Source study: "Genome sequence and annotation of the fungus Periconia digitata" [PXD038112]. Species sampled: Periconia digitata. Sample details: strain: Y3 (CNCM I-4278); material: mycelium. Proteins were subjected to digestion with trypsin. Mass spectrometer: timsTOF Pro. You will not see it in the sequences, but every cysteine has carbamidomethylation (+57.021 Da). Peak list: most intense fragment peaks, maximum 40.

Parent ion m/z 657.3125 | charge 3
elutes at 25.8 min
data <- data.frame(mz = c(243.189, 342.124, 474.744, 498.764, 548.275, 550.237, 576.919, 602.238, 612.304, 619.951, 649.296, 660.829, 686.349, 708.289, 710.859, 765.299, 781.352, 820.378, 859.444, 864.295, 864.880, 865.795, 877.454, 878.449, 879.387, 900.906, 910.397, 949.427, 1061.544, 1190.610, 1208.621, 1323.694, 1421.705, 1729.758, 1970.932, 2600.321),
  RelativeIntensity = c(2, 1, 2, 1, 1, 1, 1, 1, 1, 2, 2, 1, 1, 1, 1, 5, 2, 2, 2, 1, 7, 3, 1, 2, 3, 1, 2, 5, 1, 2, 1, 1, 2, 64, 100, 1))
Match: LKPEDIDHIEMVGGCTR (0.90)
Mods: only the fixed ones
Error: -12.2 ppm
Protein match: Heat shock protein Hsp88 (PDIGIT_LOCUS334, A0A9W4U1M1)
Species: Periconia digitata
Precursor neutral mass: 1968.916 Da
Stretches of unproven order: L1-K2, P3-H8, G13-R17
Fragment matches:
474.74 → b8++
550.24 → y5
649.30 → y6
710.86 → b12++
864.88 → y15++
1061.54 → b9
1190.61 → b10